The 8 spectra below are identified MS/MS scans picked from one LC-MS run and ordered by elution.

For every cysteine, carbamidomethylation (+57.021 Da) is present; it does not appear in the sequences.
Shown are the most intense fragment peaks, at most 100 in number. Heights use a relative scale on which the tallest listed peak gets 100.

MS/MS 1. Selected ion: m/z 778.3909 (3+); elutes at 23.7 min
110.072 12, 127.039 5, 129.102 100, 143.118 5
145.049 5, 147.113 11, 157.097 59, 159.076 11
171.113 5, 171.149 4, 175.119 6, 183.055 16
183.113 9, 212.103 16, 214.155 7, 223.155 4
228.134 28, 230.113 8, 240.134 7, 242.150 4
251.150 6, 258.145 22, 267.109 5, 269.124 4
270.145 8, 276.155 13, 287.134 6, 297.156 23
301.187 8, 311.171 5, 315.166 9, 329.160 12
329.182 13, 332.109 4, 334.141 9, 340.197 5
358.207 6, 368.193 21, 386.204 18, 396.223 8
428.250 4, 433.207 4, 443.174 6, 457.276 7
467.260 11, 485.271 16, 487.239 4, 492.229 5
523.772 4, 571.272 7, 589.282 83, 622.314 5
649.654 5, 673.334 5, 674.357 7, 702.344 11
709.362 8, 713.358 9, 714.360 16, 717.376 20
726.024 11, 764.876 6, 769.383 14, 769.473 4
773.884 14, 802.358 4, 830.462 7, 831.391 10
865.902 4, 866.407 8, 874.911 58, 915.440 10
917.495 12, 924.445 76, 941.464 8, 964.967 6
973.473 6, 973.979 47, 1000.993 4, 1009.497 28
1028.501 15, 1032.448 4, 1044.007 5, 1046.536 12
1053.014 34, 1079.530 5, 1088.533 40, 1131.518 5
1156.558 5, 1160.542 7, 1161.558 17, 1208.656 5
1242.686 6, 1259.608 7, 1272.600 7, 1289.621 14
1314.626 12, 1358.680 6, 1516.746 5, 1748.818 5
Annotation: 129.10 a2+, 589.28 y5+, 924.45 y16++, 157.10 b2+, 874.91 y15++, 973.98 y17++, 1088.53 y20++, 1053.01 y19++, 1009.50 y18++, 228.13 b3+, 297.16 b4-H2O+, 258.15 y2-H2O+, 368.19 b5-H2O+, 717.38 y6+, 386.20 b5+, 1161.56 y10+, 212.10 ASA-H2O internal, 485.27 b6+, 773.88 y13++, 1289.62 y11+, 329.18 VASA internal, 276.16 y2+, 1046.54 y9+, 917.50 y8+, 147.11 y1+, 467.26 b6-H2O+, 159.08 AS internal, 702.34 y19+++, 726.02 y20+++, 915.44 b10+, 831.39 y14++, 315.17 b4+, 230.11 ASA internal, 709.36 y12++, 866.41 y15-H2O++ M+1, 571.27 y5-H2O+, 1272.60 y11-NH3+, 457.28 a6+, 830.46 y7+, 443.17 PSEE internal, 764.88 y13-H2O++, 358.21 a5+, 964.97 y17-H2O++, 1079.53 y20-H2O++, 143.12 VA-CO internal, 1044.01 y19-H2O++, 1748.82 y15+, 492.23 y4+, 171.11 VA internal, 523.77 y9++, 1000.99 y18-NH3++, 865.90 y15-H2O++, 332.11 SDE internal
Interpretation: GVASAVVSDEKQDESLKPSEEK picked at isotope +1 99%
Theoretical neutral mass: 2331.1442 Da
Observed mass: 2332.151 Da (M+1 peak)

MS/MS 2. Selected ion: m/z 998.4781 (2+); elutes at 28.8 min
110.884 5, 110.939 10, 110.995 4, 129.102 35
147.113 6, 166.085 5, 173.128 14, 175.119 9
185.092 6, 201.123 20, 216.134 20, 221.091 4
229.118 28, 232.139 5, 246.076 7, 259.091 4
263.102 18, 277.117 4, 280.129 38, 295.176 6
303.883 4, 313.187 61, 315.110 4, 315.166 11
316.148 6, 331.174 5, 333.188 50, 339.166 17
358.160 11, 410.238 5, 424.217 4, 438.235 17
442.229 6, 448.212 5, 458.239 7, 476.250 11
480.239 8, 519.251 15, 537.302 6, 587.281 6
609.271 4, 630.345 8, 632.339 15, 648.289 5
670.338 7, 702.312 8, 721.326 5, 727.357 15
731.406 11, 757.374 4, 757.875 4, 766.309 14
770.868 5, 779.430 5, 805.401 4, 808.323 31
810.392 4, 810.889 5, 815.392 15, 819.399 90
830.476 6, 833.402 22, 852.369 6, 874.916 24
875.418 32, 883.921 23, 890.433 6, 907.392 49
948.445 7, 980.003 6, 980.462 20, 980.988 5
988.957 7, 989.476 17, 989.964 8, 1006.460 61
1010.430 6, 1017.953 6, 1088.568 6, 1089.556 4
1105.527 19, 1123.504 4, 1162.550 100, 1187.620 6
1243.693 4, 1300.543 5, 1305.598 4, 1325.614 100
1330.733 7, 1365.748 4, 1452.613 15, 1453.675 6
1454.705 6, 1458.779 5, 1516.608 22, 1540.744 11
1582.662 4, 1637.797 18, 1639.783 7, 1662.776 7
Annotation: 1325.61 y12+, 1162.55 y11+, 819.40 y15++, 1006.46 y9+, 313.19 PSK internal, 333.19 y3+, 907.39 y8+, 875.42 y16-H2O++ M+1, 808.32 y7+, 229.12 b2+, 874.92 y16-H2O++, 883.92 y16++, 833.40 b7+, 201.12 a2+, 216.13 SK internal, 1105.53 y10+, 1637.80 y15+, 727.36 y13++, 632.34 PSKYGV internal, 815.39 b7-H2O+, 519.25 y5+, 476.25 PSKY internal, 1540.74 y14+, 358.16 b3+, 175.12 y1+, 1662.78 b15+, 670.34 b6+, 458.24 VVVC internal, 948.45 y17++, 185.09 PS internal, 890.43 b8+, 442.23 EPSK internal, 295.18 PSK-H2O internal, 1187.62 b11+, 1088.57 b10+, 770.87 y14++, 448.21 y4+, 648.29 y6+, 810.89 y15-NH3++, 232.14 y2+, 221.09 YG internal, 259.09 EE internal, 810.39 y15-H2O++
Interpretation: VEEPSKYGVVVCEADTGR picked at isotope +1 99%
Theoretical neutral mass: 1993.9415 Da
Observed mass: 1994.942 Da (M+1 peak)

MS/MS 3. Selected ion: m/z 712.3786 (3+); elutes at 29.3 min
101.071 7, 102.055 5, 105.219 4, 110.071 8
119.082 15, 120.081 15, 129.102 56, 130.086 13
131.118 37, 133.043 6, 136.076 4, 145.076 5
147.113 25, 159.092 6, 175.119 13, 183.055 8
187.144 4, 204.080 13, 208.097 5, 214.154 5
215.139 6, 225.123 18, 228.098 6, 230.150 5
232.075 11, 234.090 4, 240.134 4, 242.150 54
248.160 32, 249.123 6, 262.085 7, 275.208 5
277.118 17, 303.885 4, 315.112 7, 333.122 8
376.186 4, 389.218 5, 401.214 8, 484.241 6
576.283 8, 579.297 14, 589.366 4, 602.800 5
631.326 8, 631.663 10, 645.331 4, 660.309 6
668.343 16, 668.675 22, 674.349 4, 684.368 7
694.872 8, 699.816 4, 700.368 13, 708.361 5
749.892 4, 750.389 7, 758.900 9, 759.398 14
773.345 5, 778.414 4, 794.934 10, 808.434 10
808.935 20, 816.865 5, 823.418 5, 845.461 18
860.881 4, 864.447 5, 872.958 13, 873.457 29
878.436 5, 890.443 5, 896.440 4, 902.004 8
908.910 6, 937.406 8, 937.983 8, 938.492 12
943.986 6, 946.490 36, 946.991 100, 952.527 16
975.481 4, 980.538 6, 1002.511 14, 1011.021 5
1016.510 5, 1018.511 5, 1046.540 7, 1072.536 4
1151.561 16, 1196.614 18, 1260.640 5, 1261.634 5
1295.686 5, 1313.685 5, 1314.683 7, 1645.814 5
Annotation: 946.99 y16++ M+1, 129.10 y1-H2O+, 242.15 b2+, 946.49 y16++, 248.16 y2+, 873.46 y15++ M+1, 147.11 y1+, 808.94 y14++ M+1, 225.12 b2-NH3+, 120.08 imm. F, 759.40 y13++ M+1, 579.30 y5+, 872.96 y15++, 130.09 y1-NH3+, 938.49 y16-NH3++ M+1, 631.66 y16+++ M+1, 808.43 y14++, 758.90 y13++, 937.98 y16-NH3++, 631.33 y16+++, 694.87 y12++, 1046.54 y9+, 101.07 imm. Q, 750.39 y13-NH3++, 1261.63 y11+ M+1, 230.15 y2-H2O+, 389.22 b3+, 102.06 imm. E, 864.45 y15-NH3++, 1260.64 y11+, 890.44 y8+, 214.15 a2+, 749.89 y13-H2O++, 376.19 FEV internal
Interpretation: LQFEVQKVDRPVDTTETK picked at isotope +2 98%
Theoretical neutral mass: 2132.1113 Da
Observed mass: 2134.114 Da (M+2 peak)

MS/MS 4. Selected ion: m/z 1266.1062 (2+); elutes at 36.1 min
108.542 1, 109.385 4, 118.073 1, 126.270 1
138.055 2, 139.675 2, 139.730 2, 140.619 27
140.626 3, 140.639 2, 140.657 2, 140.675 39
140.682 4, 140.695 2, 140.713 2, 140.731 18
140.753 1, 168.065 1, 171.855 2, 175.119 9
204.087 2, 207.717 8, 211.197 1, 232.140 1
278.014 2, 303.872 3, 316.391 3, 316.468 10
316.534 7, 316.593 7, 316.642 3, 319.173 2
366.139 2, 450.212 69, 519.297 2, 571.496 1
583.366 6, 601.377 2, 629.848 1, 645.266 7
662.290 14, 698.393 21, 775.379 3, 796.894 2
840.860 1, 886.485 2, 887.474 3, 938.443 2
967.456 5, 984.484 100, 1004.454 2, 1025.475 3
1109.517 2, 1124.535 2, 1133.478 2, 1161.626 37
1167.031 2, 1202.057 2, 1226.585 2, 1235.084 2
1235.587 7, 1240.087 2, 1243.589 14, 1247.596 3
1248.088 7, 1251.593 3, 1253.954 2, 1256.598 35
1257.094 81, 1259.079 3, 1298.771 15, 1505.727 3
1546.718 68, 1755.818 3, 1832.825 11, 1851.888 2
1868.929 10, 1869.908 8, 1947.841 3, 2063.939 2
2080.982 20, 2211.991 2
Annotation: 984.48 b9+, 1257.09 p-NH3++, 450.21 y4+, 1546.72 y14+, 1256.60 p-H2O++, 698.39 b6+, 2080.98 b19+, 662.29 y6+, 1832.83 y17+, 1868.93 b17+, 175.12 y1+, 645.27 y6-NH3+, 583.37 b5+, 967.46 b9-NH3+, 1947.84 y18+, 1505.73 b14+, 775.38 y7+, 1755.82 b16+, 1025.48 y9+, 938.44 y8+, 2063.94 b19-NH3+, 1124.54 y10+, 1851.89 b17-NH3+, 796.89 b15++, 2211.99 b20+, 319.17 y3+, 232.14 y2+
Interpretation: KANIRDNGDGTYTVSYLPDMSGR picked at isotope +1 98%
Theoretical neutral mass: 2529.1918 Da
Observed mass: 2530.198 Da (M+1 peak)

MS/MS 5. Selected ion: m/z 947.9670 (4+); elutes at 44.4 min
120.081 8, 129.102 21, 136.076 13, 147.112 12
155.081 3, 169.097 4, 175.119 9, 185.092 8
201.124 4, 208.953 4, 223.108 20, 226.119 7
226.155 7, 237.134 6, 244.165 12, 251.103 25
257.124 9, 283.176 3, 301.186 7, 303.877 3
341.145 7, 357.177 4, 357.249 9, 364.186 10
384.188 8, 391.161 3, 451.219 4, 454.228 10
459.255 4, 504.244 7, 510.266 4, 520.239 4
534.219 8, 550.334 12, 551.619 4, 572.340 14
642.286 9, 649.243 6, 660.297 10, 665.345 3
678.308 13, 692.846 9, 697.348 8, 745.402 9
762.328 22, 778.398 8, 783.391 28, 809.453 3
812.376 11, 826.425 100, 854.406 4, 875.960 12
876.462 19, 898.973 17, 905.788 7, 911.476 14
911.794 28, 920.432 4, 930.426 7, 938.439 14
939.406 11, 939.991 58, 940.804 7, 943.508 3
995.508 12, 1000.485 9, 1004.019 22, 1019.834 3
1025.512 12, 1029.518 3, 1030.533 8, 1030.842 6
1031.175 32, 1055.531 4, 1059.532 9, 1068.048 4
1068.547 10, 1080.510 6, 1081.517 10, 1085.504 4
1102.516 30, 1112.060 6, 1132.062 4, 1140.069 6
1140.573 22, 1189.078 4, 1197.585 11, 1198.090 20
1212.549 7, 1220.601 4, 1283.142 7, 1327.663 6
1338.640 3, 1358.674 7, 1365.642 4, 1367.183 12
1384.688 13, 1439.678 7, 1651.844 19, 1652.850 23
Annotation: 826.43 y17++, 939.99 y20++, 1031.18 y33+++ M+1, 1102.52 y11+, 251.10 b2+, 1652.85 y17+ M+1, 1004.02 y21++, 1140.57 y24++ M+1, 129.10 y1-H2O+, 1198.09 y25++ M+1, 223.11 a2+, 1651.84 y17+, 876.46 y18++ M+1, 911.48 y19++, 572.34 y6+, 1384.69 y14+, 678.31 b7-H2O+, 136.08 imm. Y, 550.33 PGLGPK internal, 244.17 y2+, 995.51 y21-NH3++, 147.11 y1+, 875.96 y18++, 1197.59 y25++, 454.23 PAGLD internal, 364.19 b3+, 1068.55 y22++ M+1, 1059.53 y22-NH3++, 692.85 y14++, 257.12 QQ internal, 185.09 PS internal, 301.19 y3+, 226.16 y2-H2O+, 226.12 PAG internal, 930.43 y9-H2O+, 1327.66 y13+, 1140.07 y24++, 1030.84 y33+++, 451.22 b4+, 1068.05 y22++, 459.26 y5+, 1189.08 y25-NH3++, 201.12 LS internal, 169.10 AP internal, 357.18 AGLD internal, 520.24 b5-H2O+, 283.18 y3-H2O+, 155.08 PG internal
Interpretation: SYLSSSAPSSSPAGLDGSQQGAVPGLGPKPGCTDLGTGPK picked at isotope +3 95%
Theoretical neutral mass: 3784.8214 Da
Observed mass: 3787.839 Da (M+3 peak)

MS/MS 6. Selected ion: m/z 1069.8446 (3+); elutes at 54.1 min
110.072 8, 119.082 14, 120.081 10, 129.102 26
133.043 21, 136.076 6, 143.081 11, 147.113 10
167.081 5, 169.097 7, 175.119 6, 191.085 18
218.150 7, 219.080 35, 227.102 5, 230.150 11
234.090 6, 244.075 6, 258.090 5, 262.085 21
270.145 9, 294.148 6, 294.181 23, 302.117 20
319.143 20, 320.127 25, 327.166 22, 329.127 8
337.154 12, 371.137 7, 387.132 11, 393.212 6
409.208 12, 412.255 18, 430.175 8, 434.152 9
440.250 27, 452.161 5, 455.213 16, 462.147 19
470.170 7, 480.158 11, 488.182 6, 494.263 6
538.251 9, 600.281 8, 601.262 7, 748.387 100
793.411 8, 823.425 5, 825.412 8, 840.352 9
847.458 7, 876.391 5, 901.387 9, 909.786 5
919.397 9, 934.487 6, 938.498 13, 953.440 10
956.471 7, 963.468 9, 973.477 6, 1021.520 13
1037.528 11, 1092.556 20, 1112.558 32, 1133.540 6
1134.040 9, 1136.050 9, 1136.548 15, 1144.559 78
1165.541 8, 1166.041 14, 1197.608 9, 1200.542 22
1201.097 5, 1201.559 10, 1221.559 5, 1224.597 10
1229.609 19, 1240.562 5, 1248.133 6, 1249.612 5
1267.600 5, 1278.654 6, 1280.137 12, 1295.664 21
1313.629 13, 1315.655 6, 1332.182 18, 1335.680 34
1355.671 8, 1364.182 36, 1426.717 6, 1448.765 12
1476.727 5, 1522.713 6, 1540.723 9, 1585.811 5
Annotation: 748.39 y6+, 1144.56 y21++, 1364.18 y26++, 219.08 b2+, 1335.68 y13+, 1112.56 y21-CH4SO++, 440.25 PATGI internal, 129.10 y1-H2O+, 320.13 b3+, 294.18 y2+, 327.17 PATG internal, 262.09 TC internal, 133.04 imm. C(cam), 302.12 b3-H2O+, 1092.56 y10+, 462.15 b4-H2O+, 1229.61 y23++, 191.09 a2+, 1332.18 y26-CH4SO++, 455.21 IPED internal, 1136.55 y21-NH3++ M+1, 1021.52 y9+, 1280.14 y24++, 1448.77 y14+, 409.21 y3+, 480.16 b4+, 120.08 imm. F, 147.11 y1+, 270.15 PAT internal, 1197.61 y23-CH4SO++, 538.25 y4+, 901.39 b9-H2O+, 919.40 b9+, 1136.05 y21-NH3++, 430.18 TCPA internal, 793.41 y15++, 110.07 imm. H, 1355.67 y26-NH3++, 329.13 CPA internal, 169.10 PA internal, 847.46 y7+, 934.49 y8+, 234.09 TC-CO internal, 244.08 TC-H2O internal, 1248.13 y24-CH4SO++, 1315.66 y25++, 1278.65 y12+, 452.16 a4+, 1585.81 y15+, 258.09 CP internal, 1201.10 y22++, 227.10 PE internal
Interpretation: SMTCPATGIPEDM(ox)LTHIGSVASSVPLEDFK picked at isotope +1 90% or SMTCPATGIP(ox)EDMLTHIGSVASSVPLEDFK picked at isotope +1 5%
Theoretical neutral mass: 3205.4981 Da
Observed mass: 3206.512 Da (M+1 peak)

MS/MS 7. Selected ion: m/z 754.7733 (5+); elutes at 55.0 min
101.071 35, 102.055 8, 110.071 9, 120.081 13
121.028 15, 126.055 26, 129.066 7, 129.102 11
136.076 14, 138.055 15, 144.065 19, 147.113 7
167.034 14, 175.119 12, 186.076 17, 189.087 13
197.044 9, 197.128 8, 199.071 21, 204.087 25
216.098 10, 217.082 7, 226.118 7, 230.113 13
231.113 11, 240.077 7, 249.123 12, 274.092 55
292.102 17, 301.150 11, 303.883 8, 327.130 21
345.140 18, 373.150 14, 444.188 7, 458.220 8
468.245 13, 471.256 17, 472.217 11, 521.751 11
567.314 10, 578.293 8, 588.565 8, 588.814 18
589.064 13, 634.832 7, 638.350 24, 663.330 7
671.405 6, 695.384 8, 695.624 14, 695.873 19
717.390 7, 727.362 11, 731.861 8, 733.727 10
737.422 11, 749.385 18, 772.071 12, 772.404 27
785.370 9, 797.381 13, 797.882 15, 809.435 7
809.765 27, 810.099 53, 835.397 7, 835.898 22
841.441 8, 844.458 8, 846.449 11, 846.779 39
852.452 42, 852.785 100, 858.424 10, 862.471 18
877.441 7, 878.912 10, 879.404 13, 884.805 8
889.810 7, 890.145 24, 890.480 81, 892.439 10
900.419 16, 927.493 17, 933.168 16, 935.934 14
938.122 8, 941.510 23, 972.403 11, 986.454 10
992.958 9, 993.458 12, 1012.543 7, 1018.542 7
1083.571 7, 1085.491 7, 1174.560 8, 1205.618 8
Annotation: 101.07 imm. Q, 797.88 y13++ M+1, 136.08 imm. Y, 797.38 y13++, 230.11 b2+, 120.08 imm. F, 129.10 y1-H2O+, 301.15 b3+, 986.45 y16++, 878.91 y14++, 858.42 b8+, 110.07 imm. H, 1205.62 y10+, 731.86 y12++, 102.06 imm. E, 147.11 y1+
Interpretation: TQALTEVDVPGKDVTELSQYMQESTSEFLEHKK picked at isotope +2 90%
Theoretical neutral mass: 3766.8248 Da
Observed mass: 3768.830 Da (M+2 peak)

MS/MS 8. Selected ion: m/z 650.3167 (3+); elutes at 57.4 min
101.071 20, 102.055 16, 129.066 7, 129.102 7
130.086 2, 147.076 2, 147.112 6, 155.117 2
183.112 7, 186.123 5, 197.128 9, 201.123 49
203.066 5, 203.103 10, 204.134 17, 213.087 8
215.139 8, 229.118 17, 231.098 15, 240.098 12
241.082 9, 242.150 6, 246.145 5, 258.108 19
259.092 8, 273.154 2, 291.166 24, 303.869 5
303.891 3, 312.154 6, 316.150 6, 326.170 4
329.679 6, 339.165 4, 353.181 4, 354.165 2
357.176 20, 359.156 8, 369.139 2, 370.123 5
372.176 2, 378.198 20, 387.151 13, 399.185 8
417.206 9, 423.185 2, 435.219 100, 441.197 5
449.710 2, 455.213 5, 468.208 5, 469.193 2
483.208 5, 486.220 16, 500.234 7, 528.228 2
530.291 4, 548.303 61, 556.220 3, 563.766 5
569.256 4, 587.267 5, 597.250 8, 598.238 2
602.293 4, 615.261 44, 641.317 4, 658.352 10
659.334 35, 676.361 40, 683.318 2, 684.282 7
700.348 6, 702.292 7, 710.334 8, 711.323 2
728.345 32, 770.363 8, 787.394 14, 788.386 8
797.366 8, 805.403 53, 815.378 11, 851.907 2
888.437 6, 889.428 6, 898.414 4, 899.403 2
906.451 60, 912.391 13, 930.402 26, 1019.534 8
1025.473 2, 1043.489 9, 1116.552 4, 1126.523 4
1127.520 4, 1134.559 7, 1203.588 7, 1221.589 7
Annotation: 435.22 y5+, 548.30 y6+, 906.45 y9+, 805.40 y8+, 201.12 a2+, 615.26 b5+, 676.36 y7+, 659.33 y7-NH3+, 728.35 b6+, 930.40 b8+, 291.17 y3+, 101.07 imm. Q, 378.20 y4+, 357.18 b3+, 258.11 QE internal, 204.13 y2+, 229.12 b2+, 102.06 imm. E, 486.22 b4+, 231.10 TE internal, 787.39 y8-H2O+, 912.39 b8-H2O+, 387.15 QEE internal, 240.10 QE-H2O internal, 815.38 b7+, 203.10 TE-CO internal, 658.35 y7-H2O+, 1043.49 b9+, 241.08 EE-H2O internal, 417.21 y5-H2O+, 197.13 LT-H2O internal, 213.09 TE-H2O internal, 597.25 b5-H2O+, 215.14 LT internal, 797.37 b7-H2O+, 259.09 EE internal, 1019.53 y10+, 359.16 TEQ internal, 710.33 b6-H2O+, 1203.59 y12-H2O+, 129.10 y1-H2O+, 500.23 LQEE internal, 1221.59 y12+, 1134.56 y11+, 329.68 y7-H2O++, 316.15 ISD internal, 147.11 y1+, 700.35 a6+, 889.43 y9-NH3+, 888.44 y9-H2O+, 242.15 LQ internal, 468.21 b4-H2O+, 587.27 a5+, 203.07 SD internal, 186.12 y2-H2O+, 602.29 y12-H2O++, 1116.55 y11-H2O+, 1127.52 b10-H2O+ M+1, 1126.52 b10-H2O+, 339.17 b3-H2O+, 530.29 y6-H2O+, 372.18 EEI internal, 1025.47 b9-H2O+, 598.24 b5-NH3+, 130.09 y1-NH3+, 354.17 EEI-H2O internal, 851.91 y16-H2O++, 711.32 b6-NH3+, 469.19 b4-NH3+, 273.15 y3-H2O+, 369.14 QEE-H2O internal
Interpretation: N(deam)LQEEISDLTEQLGSSGK 99%
Theoretical neutral mass: 1947.9273 Da
Mass error: +0.5 ppm
Observed mass: 1947.928 Da

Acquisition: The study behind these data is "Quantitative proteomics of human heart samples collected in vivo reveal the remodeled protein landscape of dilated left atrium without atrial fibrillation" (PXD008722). In terms of species, the sample is from Homo sapiens. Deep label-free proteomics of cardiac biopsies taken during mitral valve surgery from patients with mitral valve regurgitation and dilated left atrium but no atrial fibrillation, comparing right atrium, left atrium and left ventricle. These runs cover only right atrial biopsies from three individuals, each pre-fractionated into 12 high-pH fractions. Sample conditions: material: right atrium biopsy; clinical group: mitral valve regurgitation; fraction: 9. Protein cleavage by trypsin. The fragmentation method was HCD, and the measurements were made on Q Exactive.